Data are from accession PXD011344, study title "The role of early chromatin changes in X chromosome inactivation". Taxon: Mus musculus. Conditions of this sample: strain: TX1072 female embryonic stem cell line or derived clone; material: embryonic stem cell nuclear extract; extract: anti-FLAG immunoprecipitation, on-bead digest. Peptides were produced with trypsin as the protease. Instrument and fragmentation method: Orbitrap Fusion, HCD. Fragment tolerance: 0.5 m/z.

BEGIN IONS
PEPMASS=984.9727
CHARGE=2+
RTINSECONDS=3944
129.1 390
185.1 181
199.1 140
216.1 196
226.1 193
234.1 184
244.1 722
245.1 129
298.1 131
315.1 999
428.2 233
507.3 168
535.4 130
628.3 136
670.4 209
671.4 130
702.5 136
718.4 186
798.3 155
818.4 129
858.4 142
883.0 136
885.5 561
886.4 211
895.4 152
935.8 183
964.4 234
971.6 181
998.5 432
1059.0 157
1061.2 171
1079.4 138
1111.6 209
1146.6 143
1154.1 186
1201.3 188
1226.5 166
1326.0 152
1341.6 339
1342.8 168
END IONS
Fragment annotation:
234.1,y2
507.3,y5
670.4,y6
798.3,y7
885.5,y8
998.5,y9
1111.6,y10
1341.6,y12
244.1,b2
315.1,b3
428.2,b4
628.3,b6
858.4,b8
129.1,y1-H2O
226.1,b2-H2O
298.1,b3-NH3
216.1,a2
886.4,y8 isotope
1342.8,y12 isotope
Interpretation: NEALAEDDLLSQYSSVSK
Chance of being right: 99%
Chemical formula: C83H133N21O34
Monoisotopic mass: 1967.9324 Da
Error: -0.8 ppm
Share of listed intensity explained: 63%
From protein: Exonuclease 1 (Exo1, Q9QZ11)
Position in protein: 421-438
Organism: Mus musculus
Measured neutral mass: 1967.931 Da